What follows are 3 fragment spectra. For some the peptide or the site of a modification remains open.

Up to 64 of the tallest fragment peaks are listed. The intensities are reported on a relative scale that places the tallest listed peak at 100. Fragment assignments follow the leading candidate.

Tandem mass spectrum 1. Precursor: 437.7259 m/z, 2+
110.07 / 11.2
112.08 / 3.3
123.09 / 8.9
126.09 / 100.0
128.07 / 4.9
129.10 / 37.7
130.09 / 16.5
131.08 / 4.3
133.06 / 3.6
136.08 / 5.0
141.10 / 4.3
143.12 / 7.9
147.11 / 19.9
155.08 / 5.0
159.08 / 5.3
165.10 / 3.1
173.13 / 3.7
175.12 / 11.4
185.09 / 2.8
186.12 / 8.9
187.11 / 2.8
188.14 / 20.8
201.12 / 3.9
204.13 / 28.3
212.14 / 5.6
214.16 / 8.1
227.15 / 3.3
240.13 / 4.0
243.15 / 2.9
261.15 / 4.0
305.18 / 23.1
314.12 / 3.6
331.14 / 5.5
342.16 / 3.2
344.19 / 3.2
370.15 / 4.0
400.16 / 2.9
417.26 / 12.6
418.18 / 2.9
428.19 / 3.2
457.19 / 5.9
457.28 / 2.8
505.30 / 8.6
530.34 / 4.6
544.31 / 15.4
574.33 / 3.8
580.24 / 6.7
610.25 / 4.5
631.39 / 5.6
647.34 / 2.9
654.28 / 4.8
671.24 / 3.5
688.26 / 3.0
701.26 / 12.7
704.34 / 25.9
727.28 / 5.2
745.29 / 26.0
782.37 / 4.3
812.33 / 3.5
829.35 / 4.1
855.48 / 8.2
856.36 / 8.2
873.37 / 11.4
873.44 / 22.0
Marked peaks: 147.11 = y1; 204.13 = y2; 261.15 = y3; 201.12 = b2; 129.10 = y1-H2O; 130.09 = y1-NH3; 186.12 = y2-H2O; 187.11 = y2-NH3; 243.15 = y3-H2O; 173.13 = a2; 110.07 = H immonium
Candidate sequences:
- SLEHFGGK (prob. 80%)
- another sequence or form (prob. 20%)
Precursor neutral mass: 873.437 Da

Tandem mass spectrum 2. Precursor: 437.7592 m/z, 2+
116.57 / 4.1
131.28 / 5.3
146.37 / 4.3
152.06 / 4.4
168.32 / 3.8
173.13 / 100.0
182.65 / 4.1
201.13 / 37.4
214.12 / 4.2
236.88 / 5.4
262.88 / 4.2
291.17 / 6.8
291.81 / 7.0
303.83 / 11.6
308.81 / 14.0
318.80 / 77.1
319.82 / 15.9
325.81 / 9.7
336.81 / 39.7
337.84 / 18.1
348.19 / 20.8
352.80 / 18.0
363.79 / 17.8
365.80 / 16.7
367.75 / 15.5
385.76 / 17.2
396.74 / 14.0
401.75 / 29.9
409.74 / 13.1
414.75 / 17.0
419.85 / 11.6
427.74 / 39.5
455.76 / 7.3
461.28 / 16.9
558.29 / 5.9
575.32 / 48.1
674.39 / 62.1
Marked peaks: none made
Candidate sequences: no peptide assigned
Precursor neutral mass: 873.504 Da

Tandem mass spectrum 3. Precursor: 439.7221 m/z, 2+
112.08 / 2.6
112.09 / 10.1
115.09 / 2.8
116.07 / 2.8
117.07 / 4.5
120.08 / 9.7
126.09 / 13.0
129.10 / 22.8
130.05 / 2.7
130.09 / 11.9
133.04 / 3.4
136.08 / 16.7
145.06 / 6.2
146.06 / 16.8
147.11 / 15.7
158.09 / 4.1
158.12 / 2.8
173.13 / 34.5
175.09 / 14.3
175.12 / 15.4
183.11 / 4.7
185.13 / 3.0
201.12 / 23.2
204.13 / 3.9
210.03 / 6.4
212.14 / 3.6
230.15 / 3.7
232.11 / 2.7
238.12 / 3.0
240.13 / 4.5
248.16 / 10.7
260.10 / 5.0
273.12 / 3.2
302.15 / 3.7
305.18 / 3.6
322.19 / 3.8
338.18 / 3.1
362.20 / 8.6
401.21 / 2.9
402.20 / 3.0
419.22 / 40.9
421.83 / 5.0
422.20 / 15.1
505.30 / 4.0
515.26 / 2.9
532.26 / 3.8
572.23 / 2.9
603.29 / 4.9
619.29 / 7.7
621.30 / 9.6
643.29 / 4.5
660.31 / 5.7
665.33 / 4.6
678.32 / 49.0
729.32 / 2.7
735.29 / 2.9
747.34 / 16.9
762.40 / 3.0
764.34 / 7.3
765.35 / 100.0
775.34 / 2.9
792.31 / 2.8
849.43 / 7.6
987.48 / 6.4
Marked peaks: 147.11 = y1; 248.16 = y2; 305.18 = y3; 362.20 = y4; 419.22 = y5; 201.12 = b2; 402.20 = b5; 129.10 = y1-H2O; 130.09 = y1-NH3; 230.15 = y2-H2O; 401.21 = y5-H2O; 515.26 = y7-H2O; 183.11 = b2-H2O; 173.13 = a2; 273.12 = int(GGGT)
Candidate sequences:
- LSSGGGGGGTK as its M+1 isotope (prob. 45%)
- TVEM[+15.9949]HNK[+4.0251] (prob. 10%)
- another sequence or form (prob. 45%)
Another sequence also explains some of the peaks.
Precursor neutral mass: 877.430 Da (M+1 peak)

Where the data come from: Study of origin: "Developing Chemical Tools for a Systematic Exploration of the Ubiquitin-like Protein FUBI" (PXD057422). The sample analysed here came from Homo sapiens. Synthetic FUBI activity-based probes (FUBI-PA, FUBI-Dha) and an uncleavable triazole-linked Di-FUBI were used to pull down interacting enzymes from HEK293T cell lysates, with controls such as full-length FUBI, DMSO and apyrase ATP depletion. Sample conditions: strain: HEK293T; material: cell lysate pulldown; extract: neutravidin affinity pulldown. Digestion: trypsin. Measured on Orbitrap Exploris 480. Fragment peaks have been charge-reduced to 1+ wherever their charge could be determined.